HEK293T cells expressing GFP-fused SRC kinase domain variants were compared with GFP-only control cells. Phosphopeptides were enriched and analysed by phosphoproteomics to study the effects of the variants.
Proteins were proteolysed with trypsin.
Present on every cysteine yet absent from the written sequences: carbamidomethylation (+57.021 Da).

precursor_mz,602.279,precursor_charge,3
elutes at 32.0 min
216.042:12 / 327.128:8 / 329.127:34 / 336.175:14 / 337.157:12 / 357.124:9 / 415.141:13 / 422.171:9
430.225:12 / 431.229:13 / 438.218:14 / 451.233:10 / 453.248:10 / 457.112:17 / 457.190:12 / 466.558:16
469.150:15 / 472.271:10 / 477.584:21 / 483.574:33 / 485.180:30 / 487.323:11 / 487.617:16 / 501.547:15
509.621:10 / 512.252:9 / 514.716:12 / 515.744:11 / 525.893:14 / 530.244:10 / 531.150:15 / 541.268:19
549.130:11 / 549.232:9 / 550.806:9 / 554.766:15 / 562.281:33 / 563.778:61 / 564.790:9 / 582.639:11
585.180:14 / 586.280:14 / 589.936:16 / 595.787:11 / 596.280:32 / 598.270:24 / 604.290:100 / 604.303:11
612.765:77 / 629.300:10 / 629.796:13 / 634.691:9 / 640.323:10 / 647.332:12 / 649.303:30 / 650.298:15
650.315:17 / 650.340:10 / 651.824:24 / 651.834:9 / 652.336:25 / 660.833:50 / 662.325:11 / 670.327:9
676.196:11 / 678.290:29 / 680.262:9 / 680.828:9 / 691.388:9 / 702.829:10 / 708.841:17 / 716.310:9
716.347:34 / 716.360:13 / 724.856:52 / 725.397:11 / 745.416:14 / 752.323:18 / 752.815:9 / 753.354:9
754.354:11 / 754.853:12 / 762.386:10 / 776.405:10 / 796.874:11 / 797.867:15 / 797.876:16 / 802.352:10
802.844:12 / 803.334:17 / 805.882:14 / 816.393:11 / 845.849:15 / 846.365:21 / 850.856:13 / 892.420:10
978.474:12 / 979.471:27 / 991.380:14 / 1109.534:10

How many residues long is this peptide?
It has 14 residues.

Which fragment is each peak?
562.281 → y4
649.303 → y5
762.386 → y6
978.474 → y8
604.290 → y10^2+
660.833 → y11^2+
724.856 → y12^2+
483.574 → y12^3+
357.124 → b2
485.180 → b3
598.270 → b4
595.787 → y10-NH3^2+
651.824 → y11-H2O^2+
716.347 → y12-NH3^2+
216.042 → a1
329.127 → a2
457.190 → a3
596.280 → precursor-H2O^3+

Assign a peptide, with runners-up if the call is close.
Y(+79.97)LQLTQSELSSYHR (confidence 99%)